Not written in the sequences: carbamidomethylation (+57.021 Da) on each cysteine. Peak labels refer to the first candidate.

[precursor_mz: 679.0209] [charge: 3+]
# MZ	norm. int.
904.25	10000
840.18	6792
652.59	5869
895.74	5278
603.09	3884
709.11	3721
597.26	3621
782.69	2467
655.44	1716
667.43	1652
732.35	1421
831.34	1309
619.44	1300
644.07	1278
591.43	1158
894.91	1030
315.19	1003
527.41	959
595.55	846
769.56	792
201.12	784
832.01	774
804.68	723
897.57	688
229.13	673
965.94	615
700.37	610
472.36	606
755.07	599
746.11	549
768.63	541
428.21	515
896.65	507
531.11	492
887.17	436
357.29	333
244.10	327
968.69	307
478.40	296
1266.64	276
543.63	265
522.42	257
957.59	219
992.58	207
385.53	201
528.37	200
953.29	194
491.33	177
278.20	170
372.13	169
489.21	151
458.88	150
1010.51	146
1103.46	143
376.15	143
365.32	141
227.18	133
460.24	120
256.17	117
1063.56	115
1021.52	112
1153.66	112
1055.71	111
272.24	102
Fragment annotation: 229.13 is b2; 315.19 is y3; 357.29 is b3; 428.21 is y4; 472.36 is b4; 527.41 is y5; 528.37 is y5+i; 531.11 is y10^2; 595.55 is y11^2; 603.09 is y16^3; 619.44 is b5; 652.59 is y12^2; 655.44 is y7; 709.11 is y13^2; 732.35 is b6; 755.07 is b13^2; 769.56 is y8; 782.69 is y14^2; 804.68 is b14^2; 831.34 is y15-H2O^2 or y15-NH3^2; 840.18 is y15^2; 894.91 is y16-H2O^2; 904.25 is y16^2; 1266.64 is b10
Potential peptides:
* DIQDFINEKYNGAVIPAK - 0.99
PTMs: none
Formula: C92H143N23O29
Monoisotopic mass: 2034.0422 Da
Precursor error: -0.7 ppm
Matched intensity: 67%
Cleavages seen: 12 of 17
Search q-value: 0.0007
Order not fixed by the main ion series: D1-I2, K9-Y10, G12-A13, P16-K18

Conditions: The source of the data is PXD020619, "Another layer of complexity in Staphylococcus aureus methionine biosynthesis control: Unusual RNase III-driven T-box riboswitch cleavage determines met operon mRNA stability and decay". Biological source: Staphylococcus aureus subsp. aureus str. Newman. Sample conditions: strain: Newman; material: cells; medium: chemically defined medium without methionine; treatment: methionine addition after methionine deprivation; dose: 10 mM methionine. For digestion, trypsin was used. Fragment masses are of low resolution, good to about 0.5 m/z.